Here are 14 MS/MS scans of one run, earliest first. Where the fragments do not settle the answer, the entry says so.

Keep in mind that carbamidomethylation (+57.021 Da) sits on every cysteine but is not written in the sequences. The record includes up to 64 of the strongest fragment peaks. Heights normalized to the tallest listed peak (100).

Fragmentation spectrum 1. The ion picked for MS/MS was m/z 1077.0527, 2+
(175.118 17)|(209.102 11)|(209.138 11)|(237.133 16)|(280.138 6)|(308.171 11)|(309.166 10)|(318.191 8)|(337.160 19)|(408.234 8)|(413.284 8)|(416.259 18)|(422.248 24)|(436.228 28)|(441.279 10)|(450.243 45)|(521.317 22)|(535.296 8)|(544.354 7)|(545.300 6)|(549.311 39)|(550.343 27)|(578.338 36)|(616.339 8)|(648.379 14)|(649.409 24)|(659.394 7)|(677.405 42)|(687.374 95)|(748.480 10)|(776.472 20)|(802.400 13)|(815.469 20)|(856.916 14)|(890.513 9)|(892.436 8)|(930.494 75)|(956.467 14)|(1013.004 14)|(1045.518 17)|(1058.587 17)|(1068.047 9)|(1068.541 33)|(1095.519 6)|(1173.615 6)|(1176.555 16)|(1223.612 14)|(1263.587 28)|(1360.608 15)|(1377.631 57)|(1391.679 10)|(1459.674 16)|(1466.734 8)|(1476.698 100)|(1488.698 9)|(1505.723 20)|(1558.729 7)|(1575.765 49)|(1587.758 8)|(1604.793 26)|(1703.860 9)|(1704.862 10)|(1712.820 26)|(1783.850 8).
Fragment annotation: 175.118 y1 +R, 416.259 y3 +QI, 545.300 y4 +E, 616.339 y5 +A, 687.374 y6 +A, 802.400 y7 +D, 930.494 y8 +K, 1045.518 y9 +D, 1176.555 y10 +M, 1263.587 y11 +S, 1377.631 y12 +N, 1476.698 y13 +V, 1575.765 y14 +V, 1712.820 y15 +H, 856.916 y15²⁺, 1783.850 y16 +A, 892.436 y16²⁺, 956.467 y18²⁺ +GA, 1013.004 y19²⁺ +L, 441.279 b5, 578.338 b6 +H, 677.405 b7 +V, 776.472 b8 +V, 890.513 b9 +N, 1223.612 b12 +SMD, 1466.734 b14 +KD, 1360.608 y12-NH3, 1459.674 y13-NH3, 1558.729 y14-NH3, 659.394 b7-H2O, 413.284 a5, 550.343 a6, 649.409 a7, 748.480 a8, 1068.047 p-H2O²⁺, 1068.541 p-NH3²⁺, 209.102 int(AH), 209.138 int(HV-CO), 237.133 int(HV), 280.138 int(AAH), 308.171 int(AHV), 337.160 int(GAAH), 450.243 int(HVVN)
Possible peptides:
1. KLGAAHVVNSMDKDAAEQIR (confidence 99%)
Modified residues: none | Precursor mass error: -7.0 ppm | Cleavages seen: 17 of 19 | Residues whose order the peaks leave open: G3-A4, Q18-I19

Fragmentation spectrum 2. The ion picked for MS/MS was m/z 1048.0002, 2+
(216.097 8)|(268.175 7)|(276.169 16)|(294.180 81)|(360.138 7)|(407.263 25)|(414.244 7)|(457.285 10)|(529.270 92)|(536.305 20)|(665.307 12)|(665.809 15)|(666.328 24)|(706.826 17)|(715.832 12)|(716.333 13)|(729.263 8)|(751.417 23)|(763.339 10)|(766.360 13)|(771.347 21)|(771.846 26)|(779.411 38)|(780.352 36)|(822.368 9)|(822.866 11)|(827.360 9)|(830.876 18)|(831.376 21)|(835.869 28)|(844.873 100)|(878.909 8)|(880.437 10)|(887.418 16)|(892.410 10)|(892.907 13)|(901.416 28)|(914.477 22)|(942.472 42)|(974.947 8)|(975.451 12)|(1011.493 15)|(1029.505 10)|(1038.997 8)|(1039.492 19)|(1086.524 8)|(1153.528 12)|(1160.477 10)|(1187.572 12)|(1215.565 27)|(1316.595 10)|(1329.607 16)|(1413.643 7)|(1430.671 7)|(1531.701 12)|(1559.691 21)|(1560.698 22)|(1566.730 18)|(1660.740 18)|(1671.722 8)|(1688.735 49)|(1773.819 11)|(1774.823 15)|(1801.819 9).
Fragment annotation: 294.180 y2 +FK, 407.263 y3 +I, 536.305 y4 +E, 880.437 y7 +NTE, 1153.528 y10 +SGE, 1316.595 y11 +Y, 1566.730 y13 +HL, 414.244 b3 +KRE, 529.270 b4 +D, 666.328 b5 +H, 779.411 b6 +L, 942.472 b7 +Y, 1029.505 b8 +S, 1086.524 b9 +G, 1215.565 b10 +E, 1329.607 b11 +N, 665.307 b11²⁺, 715.832 b12²⁺ +T, 1559.691 b13 +E, 780.352 b13²⁺, 1688.735 b14 +E, 844.873 b14²⁺, 1801.819 b15 +I, 901.416 b15²⁺, 974.947 b16²⁺ +F, 276.169 y2-H2O, 268.175 b2-NH3, 1011.493 b8-H2O, 1413.643 b12-NH3, 706.826 b12-H2O²⁺, 771.347 b13-H2O²⁺, 771.846 b13-NH3²⁺, 1671.722 b14-NH3, 835.869 b14-H2O²⁺, 892.410 b15-H2O²⁺, 892.907 b15-NH3²⁺, 751.417 a6, 914.477 a7, 1187.572 a10, 1531.701 a13, 1660.740 a14, 1773.819 a15, 1038.997 p-H2O²⁺, 1039.492 p-NH3²⁺, 216.097 int(NT), 360.138 int(TEE), 665.809 b11²⁺ isotope, 716.333 b12²⁺ isotope, 975.451 b16²⁺ isotope, 1560.698 b13 isotope, 1774.823 a15 isotope
Possible peptides:
1. KREDHLYSGENTEEIFK (confidence 99%)
Modified residues: none | Precursor mass error: -7.6 ppm | Cleavages seen: 14 of 16 | Residues whose order the peaks leave open: K1-E3

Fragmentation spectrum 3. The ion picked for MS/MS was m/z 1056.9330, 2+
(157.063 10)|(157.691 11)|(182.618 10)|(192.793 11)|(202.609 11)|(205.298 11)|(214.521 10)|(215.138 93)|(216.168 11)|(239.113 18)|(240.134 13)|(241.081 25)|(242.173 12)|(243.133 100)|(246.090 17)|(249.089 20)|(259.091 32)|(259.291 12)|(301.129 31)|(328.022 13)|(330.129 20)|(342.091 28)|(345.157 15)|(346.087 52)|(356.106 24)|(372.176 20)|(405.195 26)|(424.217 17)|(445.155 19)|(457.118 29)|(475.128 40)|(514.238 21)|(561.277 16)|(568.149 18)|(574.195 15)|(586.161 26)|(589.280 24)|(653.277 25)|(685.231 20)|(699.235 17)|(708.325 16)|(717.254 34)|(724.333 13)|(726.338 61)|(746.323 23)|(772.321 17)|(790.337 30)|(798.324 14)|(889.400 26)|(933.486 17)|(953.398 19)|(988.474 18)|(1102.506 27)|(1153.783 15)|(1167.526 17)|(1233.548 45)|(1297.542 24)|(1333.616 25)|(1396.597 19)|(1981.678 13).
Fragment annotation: 405.195 y3 +KEE, 653.277 y5 +TM(ox), 790.337 y6 +H, 953.398 y7 +Y, 1297.542 y10 +MNV, 243.133 b2 +IE, 372.176 b3 +E, 717.254 b6 +DDD, 259.091 y2-H2O, 589.280 y5-CH4SO, 726.338 y6-CH4SO, 772.321 y6-H2O, 889.400 y7-CH4SO, 988.474 y8-CH4SO, 1102.506 y9-CH4SO, 1233.548 y10-CH4SO, 699.235 b6-H2O, 215.138 a2, 330.129 int(DDV), 345.157 int(VMN), 346.087 int(DDD), 445.155 int(DDDV), 475.128 int(EDDD), 514.238 int(NVYH)
Possible peptides:
1. IEEDDDVMNVYHTM(ox)KEE (confidence 99%)
Modified residues: oxidation on M14 | Precursor mass error: -7.1 ppm | Cleavages seen: 8 of 16 | Residues whose order the peaks leave open: I1-E2, M8-V10, T13-M14, K15-E17

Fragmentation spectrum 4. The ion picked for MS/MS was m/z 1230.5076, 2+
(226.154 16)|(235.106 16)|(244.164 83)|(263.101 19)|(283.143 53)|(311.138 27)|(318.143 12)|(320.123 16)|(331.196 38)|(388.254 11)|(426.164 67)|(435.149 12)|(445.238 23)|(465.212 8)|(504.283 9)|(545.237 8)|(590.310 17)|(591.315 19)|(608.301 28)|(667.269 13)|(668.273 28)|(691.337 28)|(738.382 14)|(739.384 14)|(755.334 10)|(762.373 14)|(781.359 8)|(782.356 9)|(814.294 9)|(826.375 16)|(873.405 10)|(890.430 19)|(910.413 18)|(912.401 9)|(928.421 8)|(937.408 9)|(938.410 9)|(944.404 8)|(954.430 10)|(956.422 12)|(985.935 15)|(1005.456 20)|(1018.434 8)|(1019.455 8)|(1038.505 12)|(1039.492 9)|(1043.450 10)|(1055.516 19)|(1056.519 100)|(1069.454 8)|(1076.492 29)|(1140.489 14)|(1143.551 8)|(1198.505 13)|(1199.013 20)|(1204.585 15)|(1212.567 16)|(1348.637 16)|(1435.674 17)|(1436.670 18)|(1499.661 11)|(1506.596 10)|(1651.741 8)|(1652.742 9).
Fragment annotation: 244.164 y2 +PK, 331.196 y3 +S, 445.238 y4 +N, 608.301 y5 +Y, 755.334 y6 +M(ox), 826.375 y7 +A, 954.430 y8 +Q, 1069.454 y9 +D, 1140.489 y10 +A, 1499.661 y14, 944.404 y18²⁺, 311.138 b2 +YF, 426.164 b3 +D, 1506.596 b14, 226.154 y2-H2O, 691.337 y6-CH4SO, 762.373 y7-CH4SO, 890.430 y8-CH4SO, 937.408 y8-NH3, 1005.456 y9-CH4SO, 1076.492 y10-CH4SO, 1204.585 y11-CH4SO, 1348.637 y13-CH4SO, 1435.674 y14-CH4SO, 1651.741 y16-CH4SO, 912.401 y18-CH4SO²⁺, 814.294 b7-H2O, 283.143 a2, 320.123 int(DFG), 435.149 int(DFGD), 938.410 y8-NH3 isotope, 1436.670 y14-CH4SO isotope, 1652.742 y16-CH4SO isotope
Possible peptides:
1. YFDFGDSESGSKADQAM(ox)YNSPK (confidence 99%)
Modified residues: oxidation on M17 | Precursor mass error: -8.8 ppm | Cleavages seen: 13 of 21 | Residues whose order the peaks leave open: Y1-F2, G5-E8, S9-K12, P21-K22

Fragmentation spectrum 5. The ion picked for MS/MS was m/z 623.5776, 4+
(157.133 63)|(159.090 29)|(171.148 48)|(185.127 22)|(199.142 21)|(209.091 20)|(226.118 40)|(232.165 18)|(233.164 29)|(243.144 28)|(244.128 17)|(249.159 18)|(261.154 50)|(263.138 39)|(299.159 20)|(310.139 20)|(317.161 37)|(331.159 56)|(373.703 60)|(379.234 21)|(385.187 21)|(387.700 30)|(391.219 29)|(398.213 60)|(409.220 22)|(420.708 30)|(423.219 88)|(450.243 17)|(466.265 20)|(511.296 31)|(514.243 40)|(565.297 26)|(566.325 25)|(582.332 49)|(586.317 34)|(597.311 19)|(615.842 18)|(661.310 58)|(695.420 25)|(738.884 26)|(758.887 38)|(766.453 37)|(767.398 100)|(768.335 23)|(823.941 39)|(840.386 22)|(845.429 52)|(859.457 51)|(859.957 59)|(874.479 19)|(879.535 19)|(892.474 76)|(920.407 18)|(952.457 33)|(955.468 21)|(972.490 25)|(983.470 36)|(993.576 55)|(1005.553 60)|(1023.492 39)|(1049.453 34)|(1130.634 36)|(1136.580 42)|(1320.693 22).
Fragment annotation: 261.154 y2 +NK, 398.213 y3 +H, 511.296 y4 +L, 582.332 y5 +A, 695.420 y6 +L, 766.453 y7 +A, 879.535 y8 +L, 993.576 y9 +N, 1130.634 y10 +H, 738.884 y14²⁺, 767.398 y15²⁺ +G, 823.941 y16²⁺ +I, 859.457 y17²⁺ +A, 514.243 b4, 661.310 b5 +F, 331.159 b5²⁺, 387.700 b6²⁺ +I, 845.429 b7 +A, 423.219 b7²⁺, 243.144 y2-H2O, 244.128 y2-NH3, 758.887 y15-NH3²⁺, 450.243 b4-CH4SO, 597.311 b5-CH4SO, 157.133 int(IA-CO), 185.127 int(IA), 859.957 y17²⁺ isotope
Possible peptides:
1. M(ox)KTHFIAIGGSAMHNLALALHNK (confidence 99%)
Modified residues: oxidation on M1 | Precursor mass error: -7.0 ppm | Cleavages seen: 15 of 22 | Residues whose order the peaks leave open: M1-H4, G10-M13, N22-K23

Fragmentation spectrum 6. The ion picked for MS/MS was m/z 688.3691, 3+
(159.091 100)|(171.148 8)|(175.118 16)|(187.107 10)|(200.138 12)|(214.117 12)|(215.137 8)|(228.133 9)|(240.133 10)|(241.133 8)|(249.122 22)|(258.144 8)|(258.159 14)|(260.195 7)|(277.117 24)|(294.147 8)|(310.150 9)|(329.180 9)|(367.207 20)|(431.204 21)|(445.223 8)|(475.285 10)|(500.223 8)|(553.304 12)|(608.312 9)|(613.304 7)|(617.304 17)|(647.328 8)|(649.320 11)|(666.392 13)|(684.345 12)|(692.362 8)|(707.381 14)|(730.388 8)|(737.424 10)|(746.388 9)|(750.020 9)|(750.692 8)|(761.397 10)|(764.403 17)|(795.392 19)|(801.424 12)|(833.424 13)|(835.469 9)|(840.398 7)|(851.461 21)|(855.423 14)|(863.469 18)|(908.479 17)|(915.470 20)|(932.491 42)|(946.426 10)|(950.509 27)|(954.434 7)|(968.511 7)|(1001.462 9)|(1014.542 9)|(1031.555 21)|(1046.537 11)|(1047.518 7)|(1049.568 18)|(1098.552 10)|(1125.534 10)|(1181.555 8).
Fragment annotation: 294.147 y2 +M(ox)K, 431.204 y3 +H, 617.304 y5 +SV, 730.388 y6 +L, 801.424 y7 +A, 915.470 y8 +N, 1014.542 y9 +V, 187.107 b2 +VS, 608.312 b7, 707.381 b8 +V, 764.403 b9 +G, 863.469 b10 +V, 950.509 b11 +S, 1049.568 b12 +V, 277.117 y2-NH3, 367.207 y3-CH4SO, 553.304 y5-CH4SO, 666.392 y6-CH4SO, 737.424 y7-CH4SO, 746.388 b9-H2O, 932.491 b11-H2O, 1031.555 b12-H2O, 835.469 a10, 214.117 int(GVG), 228.133 int(GGL)
Possible peptides:
1. VSGGLHGVGVSVVNALSVHM(ox)K (confidence 99%)
Modified residues: oxidation on M20 | Precursor mass error: -6.7 ppm | Cleavages seen: 13 of 20 | Residues whose order the peaks leave open: V1-S2, G3-G7, S17-V18, M20-K21

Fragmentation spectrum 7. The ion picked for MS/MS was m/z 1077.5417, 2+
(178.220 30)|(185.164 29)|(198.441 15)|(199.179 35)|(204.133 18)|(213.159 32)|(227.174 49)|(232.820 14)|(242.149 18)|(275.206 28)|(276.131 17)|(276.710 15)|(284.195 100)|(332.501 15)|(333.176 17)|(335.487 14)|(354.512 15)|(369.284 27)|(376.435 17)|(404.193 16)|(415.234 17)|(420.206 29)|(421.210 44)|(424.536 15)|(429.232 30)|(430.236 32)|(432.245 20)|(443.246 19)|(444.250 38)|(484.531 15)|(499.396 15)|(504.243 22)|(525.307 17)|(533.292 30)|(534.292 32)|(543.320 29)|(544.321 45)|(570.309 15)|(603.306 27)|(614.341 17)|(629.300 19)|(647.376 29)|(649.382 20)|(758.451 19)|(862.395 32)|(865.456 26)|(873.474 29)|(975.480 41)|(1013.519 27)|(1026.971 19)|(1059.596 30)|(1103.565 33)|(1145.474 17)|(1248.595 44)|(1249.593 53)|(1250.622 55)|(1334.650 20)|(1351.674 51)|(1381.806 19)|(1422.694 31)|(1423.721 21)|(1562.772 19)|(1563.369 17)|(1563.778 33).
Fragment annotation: 275.206 y2 +KK, 758.451 y6, 873.474 y7 +D, 1103.565 y9 +TE, 1250.622 y10 +F, 1351.674 y11 +T, 227.174 b2 +IL, 284.195 b3 +G, 544.321 b5 +LM(ox), 1334.650 y11-NH3, 199.179 a2
Possible peptides:
1. ILGLM(ox)GMATFTEDQNQIKK (confidence 80%)
2. ILGLMGM(ox)ATFTEDQNQIKK (confidence 15%)
The peaks do not settle the modification site.

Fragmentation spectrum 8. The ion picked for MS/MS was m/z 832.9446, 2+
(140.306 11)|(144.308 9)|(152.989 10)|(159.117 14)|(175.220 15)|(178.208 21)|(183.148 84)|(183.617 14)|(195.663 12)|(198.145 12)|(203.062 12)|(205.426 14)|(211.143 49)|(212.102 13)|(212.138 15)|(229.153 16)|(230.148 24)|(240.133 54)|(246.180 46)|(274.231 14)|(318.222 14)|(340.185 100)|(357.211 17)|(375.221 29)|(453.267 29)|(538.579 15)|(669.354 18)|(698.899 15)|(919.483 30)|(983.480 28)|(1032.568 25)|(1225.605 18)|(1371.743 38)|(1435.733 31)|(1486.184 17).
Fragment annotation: 246.180 y2 +KV, 375.221 y3 +E, 983.480 y8, 1225.605 y10 +EL, 1435.733 y12 +PL, 230.148 b2 +KT, 229.153 y2-NH3, 357.211 y3-H2O, 919.483 y8-CH4SO, 1032.568 y9-CH4SO, 1371.743 y12-CH4SO, 212.138 b2-H2O, 340.185 int(PLE), 453.267 int(PLEL)
Possible peptides:
1. KTPLELSFM(ox)QVEKV (confidence 90%)
Modified residues: oxidation on M9 | Precursor mass error: -6.5 ppm | Cleavages seen: 5 of 13 | Residues whose order the peaks leave open: K1-T2, P3-L4, E5-L6, S7-V11, K13-V14

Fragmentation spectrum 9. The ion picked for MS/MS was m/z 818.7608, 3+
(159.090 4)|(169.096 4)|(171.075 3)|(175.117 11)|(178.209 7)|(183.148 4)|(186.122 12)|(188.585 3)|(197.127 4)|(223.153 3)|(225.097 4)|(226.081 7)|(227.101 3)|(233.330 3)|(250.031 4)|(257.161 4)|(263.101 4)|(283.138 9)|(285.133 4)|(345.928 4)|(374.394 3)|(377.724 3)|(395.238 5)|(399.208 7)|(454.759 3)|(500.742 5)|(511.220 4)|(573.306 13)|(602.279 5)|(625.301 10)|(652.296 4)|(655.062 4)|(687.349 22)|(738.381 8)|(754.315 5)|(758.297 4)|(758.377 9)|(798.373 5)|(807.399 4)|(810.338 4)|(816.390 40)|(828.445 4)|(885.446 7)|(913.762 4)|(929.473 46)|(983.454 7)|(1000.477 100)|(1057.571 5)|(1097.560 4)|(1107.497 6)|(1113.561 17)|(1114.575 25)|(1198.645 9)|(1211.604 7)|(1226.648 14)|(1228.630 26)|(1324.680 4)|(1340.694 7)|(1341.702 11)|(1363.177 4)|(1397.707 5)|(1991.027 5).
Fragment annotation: 175.117 y1 +R, 573.306 y5, 687.349 y6 +N, 816.390 y7 +E, 929.473 y8 +I, 1057.571 y9 +K, 1228.630 y11 +NG, 1341.702 y12 +L, 399.208 b3 +NQR, 625.301 b5 +PE, 738.381 b6 +L, 885.446 b7 +F, 1000.477 b8 +D, 500.742 b8²⁺, 1113.561 b9 +I, 1226.648 b10 +L, 1340.694 b11 +N, 1397.707 b12 +G, 257.161 y2-NH3, 798.373 y7-H2O, 1097.560 y10-NH3, 1211.604 y11-NH3, 1324.680 y12-NH3, 225.097 b2-H2O, 226.081 b2-NH3, 983.454 b8-NH3, 1198.645 a10, 186.122 int(GK), 227.101 int(PE), 263.101 int(FD), 602.279 int(PELFD)
Possible peptides:
1. NQRPELFDILNGKIENGQNVR (confidence 99%)
Modified residues: none | Precursor mass error: -6.9 ppm | Cleavages seen: 14 of 20 | Residues whose order the peaks leave open: N1-R3, P4-E5, G17-V20

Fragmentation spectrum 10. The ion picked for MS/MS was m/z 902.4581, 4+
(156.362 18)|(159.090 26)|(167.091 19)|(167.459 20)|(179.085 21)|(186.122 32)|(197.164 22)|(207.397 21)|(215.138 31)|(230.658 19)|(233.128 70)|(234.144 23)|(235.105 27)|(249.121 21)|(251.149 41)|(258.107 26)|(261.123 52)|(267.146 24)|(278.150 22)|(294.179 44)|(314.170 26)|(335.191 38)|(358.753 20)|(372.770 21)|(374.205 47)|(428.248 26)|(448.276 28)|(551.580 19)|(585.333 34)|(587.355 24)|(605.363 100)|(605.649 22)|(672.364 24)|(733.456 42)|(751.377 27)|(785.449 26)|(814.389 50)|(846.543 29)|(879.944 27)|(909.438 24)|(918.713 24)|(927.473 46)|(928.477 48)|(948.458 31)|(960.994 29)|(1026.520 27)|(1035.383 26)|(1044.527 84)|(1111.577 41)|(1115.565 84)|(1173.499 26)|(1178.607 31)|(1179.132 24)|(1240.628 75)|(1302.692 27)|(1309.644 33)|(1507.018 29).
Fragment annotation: 234.144 y2 +SK, 335.191 y3 +T, 448.276 y4 +L, 585.333 y5 +H, 672.364 y6 +S, 785.449 y7 +I, 1044.527 y10 +GSD, 1115.565 y11 +A, 1309.644 y13 +GH, 1240.628 b10, 1026.520 y10-H2O, 374.205 int(PYL)
Possible peptides:
1. KIQGFKDFFEPYLVHSFTIGHAGSDISHLTSK (confidence 90%)
Modified residues: none | Precursor mass error: -7.6 ppm | Cleavages seen: 10 of 31 | Residues whose order the peaks leave open: K1-E10, P11-I19, G20-H21, G23-D25, S31-K32

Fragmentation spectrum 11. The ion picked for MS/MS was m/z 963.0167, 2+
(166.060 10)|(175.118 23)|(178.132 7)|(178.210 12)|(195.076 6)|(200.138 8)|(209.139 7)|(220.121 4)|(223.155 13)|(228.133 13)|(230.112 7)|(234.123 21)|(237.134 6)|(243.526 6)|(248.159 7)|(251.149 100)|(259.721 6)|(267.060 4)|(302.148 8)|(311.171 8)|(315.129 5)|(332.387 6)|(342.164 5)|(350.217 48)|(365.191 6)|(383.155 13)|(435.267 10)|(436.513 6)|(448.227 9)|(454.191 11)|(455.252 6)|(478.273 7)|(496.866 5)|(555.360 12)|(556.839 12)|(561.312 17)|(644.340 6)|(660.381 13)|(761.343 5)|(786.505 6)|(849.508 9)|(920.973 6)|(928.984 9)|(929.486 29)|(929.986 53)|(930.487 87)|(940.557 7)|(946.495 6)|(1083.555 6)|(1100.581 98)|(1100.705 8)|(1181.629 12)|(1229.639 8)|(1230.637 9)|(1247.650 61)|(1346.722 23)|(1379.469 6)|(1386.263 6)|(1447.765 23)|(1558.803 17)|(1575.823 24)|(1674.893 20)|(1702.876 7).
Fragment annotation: 175.118 y1 +R, 448.227 y3 +LC, 1100.581 y11, 1247.650 y12 +F, 1346.722 y13 +V, 1447.765 y14 +T, 1575.823 y15 +Q, 1674.893 y16 +V, 251.149 b2 +LH, 350.217 b3 +V, 478.273 b4 +Q, 929.486 y9-NH3, 1083.555 y11-NH3, 1229.639 y12-H2O, 1558.803 y15-NH3, 561.312 b5-H2O, 660.381 b6-H2O, 223.155 a2, 200.138 int(VQ-CO), 209.139 int(HV-CO), 228.133 int(VQ), 230.112 int(QT), 237.134 int(HV), 302.148 int(FPG), 365.191 int(HVQ), 1230.637 y12-H2O isotope
Possible peptides:
1. LHVQTVFPGSGIGLALCR (confidence 99%)
Modified residues: only the fixed ones | Precursor mass error: -8.5 ppm | Cleavages seen: 8 of 17 | Residues whose order the peaks leave open: L1-H2, P8-A15, L16-C17

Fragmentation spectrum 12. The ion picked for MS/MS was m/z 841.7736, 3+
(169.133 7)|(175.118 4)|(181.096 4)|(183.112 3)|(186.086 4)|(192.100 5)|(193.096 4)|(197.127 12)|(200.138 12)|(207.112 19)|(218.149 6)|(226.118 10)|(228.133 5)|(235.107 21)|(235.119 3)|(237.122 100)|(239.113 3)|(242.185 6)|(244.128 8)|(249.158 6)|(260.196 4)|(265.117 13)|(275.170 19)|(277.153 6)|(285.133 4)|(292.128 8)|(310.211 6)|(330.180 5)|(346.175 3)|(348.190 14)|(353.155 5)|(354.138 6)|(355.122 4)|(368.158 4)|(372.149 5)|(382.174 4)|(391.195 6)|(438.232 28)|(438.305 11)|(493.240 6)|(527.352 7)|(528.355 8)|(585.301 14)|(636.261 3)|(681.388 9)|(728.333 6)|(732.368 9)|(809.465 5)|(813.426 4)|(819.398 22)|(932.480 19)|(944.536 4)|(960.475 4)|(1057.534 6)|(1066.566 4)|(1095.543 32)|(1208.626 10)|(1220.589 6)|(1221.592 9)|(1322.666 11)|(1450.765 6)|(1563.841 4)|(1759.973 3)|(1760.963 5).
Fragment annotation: 218.149 y2 +AK, 275.170 y3 +G, 438.232 y4 +Y, 585.301 y5 +F, 732.368 y6 +F, 819.398 y7 +S, 932.480 y8 +L, 1095.543 y9 +Y, 1208.626 y10 +I, 1322.666 y11 +N, 1450.765 y12 +K, 1563.841 y13 +L, 1759.973 y15 +PV, 944.536 y16²⁺ +K, 265.117 b2 +TY, 636.261 b6, 960.475 b9 +KPV, 200.138 y2-H2O, 237.122 a2, 169.133 int(PV-CO), 186.086 int(QG), 197.127 int(PV), 207.112 int(SF-CO), 228.133 int(NI), 235.107 int(SF), 242.185 int(LK), 244.128 int(DK), 249.158 int(IY-CO), 277.153 int(IY), 292.128 int(YQ), 310.211 int(PVL), 330.180 int(LSF-H2O), 348.190 int(LSF), 368.158 int(FYG), 372.149 int(QGAD), 382.174 int(SFF), 391.195 int(NIY), 438.305 int(KPVL), 1760.963 y15 isotope
Possible peptides:
1. TYQGADKPVLKNIYLSFFYGAK (confidence 99%)
Modified residues: none | Precursor mass error: -8.7 ppm | Cleavages seen: 15 of 21 | Residues whose order the peaks leave open: T1-Y2, Q3-D6, P8-V9, A21-K22

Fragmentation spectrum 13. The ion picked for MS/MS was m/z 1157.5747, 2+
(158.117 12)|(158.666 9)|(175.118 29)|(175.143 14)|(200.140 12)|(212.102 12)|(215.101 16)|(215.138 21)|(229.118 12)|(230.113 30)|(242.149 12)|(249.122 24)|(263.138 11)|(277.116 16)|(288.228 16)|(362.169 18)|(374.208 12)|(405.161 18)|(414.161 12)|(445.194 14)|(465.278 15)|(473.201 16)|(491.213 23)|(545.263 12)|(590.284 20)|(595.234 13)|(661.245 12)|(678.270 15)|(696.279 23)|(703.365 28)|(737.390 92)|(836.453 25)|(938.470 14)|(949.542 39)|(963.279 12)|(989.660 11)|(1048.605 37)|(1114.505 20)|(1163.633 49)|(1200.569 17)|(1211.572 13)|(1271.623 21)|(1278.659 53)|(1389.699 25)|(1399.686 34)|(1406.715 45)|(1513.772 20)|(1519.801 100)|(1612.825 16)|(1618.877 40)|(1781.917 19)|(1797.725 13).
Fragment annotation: 175.118 y1 +R, 737.390 y6, 836.453 y7 +V, 949.542 y8 +L, 1048.605 y9 +V, 1163.633 y10 +D, 1278.659 y11 +D, 1406.715 y12 +Q, 1519.801 y13 +L, 1618.877 y14 +V, 1781.917 y15 +Y, 405.161 b4, 696.279 b6 +QY, 1389.699 y12-NH3, 678.270 b6-H2O, 212.102 int(TQ-H2O), 215.101 int(DV), 230.113 int(TQ), 242.149 int(LQ), 263.138 int(YV)
Possible peptides:
1. TSDTQYVLQDDVLVGQTYLR (confidence 99%)
Modified residues: none | Precursor mass error: -6.1 ppm | Cleavages seen: 12 of 19 | Residues whose order the peaks leave open: T1-T4, G15-L19

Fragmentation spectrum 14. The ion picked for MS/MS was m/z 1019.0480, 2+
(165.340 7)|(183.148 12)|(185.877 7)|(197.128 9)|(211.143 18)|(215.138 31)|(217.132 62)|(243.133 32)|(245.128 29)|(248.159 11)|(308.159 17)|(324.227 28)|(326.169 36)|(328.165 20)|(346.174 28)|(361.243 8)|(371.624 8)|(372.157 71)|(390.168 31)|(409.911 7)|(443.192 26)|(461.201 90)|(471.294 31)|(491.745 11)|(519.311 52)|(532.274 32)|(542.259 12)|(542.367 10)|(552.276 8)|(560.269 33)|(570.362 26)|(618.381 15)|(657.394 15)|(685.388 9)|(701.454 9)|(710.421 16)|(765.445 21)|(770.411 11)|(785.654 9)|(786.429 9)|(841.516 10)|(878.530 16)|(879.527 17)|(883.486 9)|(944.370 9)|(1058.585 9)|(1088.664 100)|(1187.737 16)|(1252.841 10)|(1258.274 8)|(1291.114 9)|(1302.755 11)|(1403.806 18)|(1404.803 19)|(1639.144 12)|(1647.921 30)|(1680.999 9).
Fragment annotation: 248.159 y2 +TK, 361.243 y3 +L, 519.311 y5 +SA, 618.381 y6 +V, 765.445 y7 +F, 878.530 y8 +L, 1088.664 y10 +PI, 1187.737 y11 +V, 1302.755 y12 +D, 1403.806 y13 +T, 1647.921 y15 +PF, 243.133 b2 +EL, 390.168 b3 +M(ox), 326.169 b3-CH4SO, 372.157 b3-H2O, 215.138 a2, 324.227 int(PIL), 328.165 int(PFT-H2O), 346.174 int(PFT), 461.201 int(PFTD), 471.294 int(PILF), 560.269 int(PFTDV), 570.362 int(PILFV), 657.394 int(PILFVS), 879.527 y8 isotope, 1404.803 y13 isotope
Possible peptides:
1. ELM(ox)PFTDVPILFVSALTK (confidence 99%)
Modified residues: oxidation on M3 | Precursor mass error: -4.4 ppm | Cleavages seen: 12 of 17 | Residues whose order the peaks leave open: E1-L2, P4-F5, P9-I10, S14-A15, T17-K18

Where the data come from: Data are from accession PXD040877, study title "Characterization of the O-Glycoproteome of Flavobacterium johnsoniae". The biological material was derived from Flavobacterium johnsoniae UW101. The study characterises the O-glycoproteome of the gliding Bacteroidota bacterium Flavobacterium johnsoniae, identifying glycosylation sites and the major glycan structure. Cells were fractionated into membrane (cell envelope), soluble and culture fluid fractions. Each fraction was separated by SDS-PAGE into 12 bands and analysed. Conditions of this sample: strain: UW101; material: soluble fraction; extract: SDS-PAGE gel bands, trypsin digest. Proteolytic enzyme: trypsin. The peptides were measured on Orbitrap Fusion Lumos.